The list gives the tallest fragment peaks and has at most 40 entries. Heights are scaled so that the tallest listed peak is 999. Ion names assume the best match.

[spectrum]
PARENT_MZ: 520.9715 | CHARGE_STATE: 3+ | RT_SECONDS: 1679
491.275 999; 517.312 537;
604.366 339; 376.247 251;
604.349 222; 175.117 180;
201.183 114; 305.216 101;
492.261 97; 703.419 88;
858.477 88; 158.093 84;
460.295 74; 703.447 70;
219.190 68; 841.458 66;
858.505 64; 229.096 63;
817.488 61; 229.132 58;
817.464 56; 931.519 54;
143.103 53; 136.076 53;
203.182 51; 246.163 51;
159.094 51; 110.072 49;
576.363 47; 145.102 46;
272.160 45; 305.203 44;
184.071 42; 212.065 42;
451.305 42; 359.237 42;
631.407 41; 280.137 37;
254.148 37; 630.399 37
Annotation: y1 (175.117); y3 (359.237); y4 (460.295); y5 (517.312); y6 (630.399); y8 (858.477); b1 (376.247); b2 (491.275); b3 (604.366); b4 (703.419); b5 (817.464); b6 (931.519); y1-NH3 (158.093); y2-NH3 (229.132); y8-NH3 (841.458); a3 (576.363); internal LGT-H2O (254.148); internal LGT (272.160)
Top hit: [iTRAQ8plex]-ADLVNNLGTIAR, 99%
Chemical formula: C60[13C]7H117N20[15N]O21
Precursor mass error: -0.7 ppm
Matched intensity: 68%
Bonds covered: 10 of 11
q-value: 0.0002
Observed mass: 1559.893 Da
Order taken from the database: I10-A11

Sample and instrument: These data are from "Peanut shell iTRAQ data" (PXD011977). Species: Arachis hypogaea. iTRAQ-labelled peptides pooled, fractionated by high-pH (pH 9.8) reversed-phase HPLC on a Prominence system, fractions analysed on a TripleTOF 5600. Sample details: run type: fraction series; material: shell; extract: high-pH reversed-phase peptide fraction; itraq channels: mixed treatment conditions. The proteins had been digested by trypsin. Which instrument? TripleTOF 5600.